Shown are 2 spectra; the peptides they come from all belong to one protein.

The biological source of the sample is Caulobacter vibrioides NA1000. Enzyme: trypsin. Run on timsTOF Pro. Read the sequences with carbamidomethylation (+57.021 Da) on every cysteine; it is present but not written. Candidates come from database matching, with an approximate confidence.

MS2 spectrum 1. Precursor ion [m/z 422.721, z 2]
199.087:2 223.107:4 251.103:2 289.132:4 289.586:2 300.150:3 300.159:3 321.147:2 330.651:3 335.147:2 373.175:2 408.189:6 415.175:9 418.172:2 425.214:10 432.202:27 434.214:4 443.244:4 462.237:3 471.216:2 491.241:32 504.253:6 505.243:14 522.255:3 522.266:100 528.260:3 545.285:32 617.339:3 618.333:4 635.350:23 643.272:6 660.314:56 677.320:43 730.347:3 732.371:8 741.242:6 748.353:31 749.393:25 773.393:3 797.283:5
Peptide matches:
1. AIDLPCR, 99%
Ions assigned: y2 at 335.147, y3 at 432.202, y4 at 545.285, y5 at 660.314, y6 at 773.393, b3 at 300.159, y3-NH3 at 415.175, y4-NH3 at 528.260

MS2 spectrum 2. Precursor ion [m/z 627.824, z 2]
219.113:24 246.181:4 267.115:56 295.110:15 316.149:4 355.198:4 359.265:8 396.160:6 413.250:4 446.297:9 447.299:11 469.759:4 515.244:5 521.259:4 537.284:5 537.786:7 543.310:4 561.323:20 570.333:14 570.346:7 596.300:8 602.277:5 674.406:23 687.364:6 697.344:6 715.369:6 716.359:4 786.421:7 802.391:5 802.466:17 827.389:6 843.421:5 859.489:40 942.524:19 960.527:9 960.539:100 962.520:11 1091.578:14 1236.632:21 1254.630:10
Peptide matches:
1. YMTGQLDSLVK, 99%
Ions assigned: y2 at 246.181, y3 at 359.265, y4 at 446.297, y5 at 561.323, y6 at 674.406, y7 at 802.466, y8 at 859.489, y9 at 960.539, y10 at 1091.578, b2 at 295.110, b3 at 396.160, y5-H2O at 543.310, y9-H2O at 942.524, y10-H2O²⁺ at 537.284, a2 at 267.115, internal LDS at 316.149, y10-H2O²⁺ iso1 at 537.786

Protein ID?
Response regulator PleD (pleD, B8GZM2).

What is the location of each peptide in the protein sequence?
YMTGQLDSLVK (302-312), AIDLPCR (360-366).

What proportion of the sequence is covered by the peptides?
Out of 454 residues, 18; that is 4%.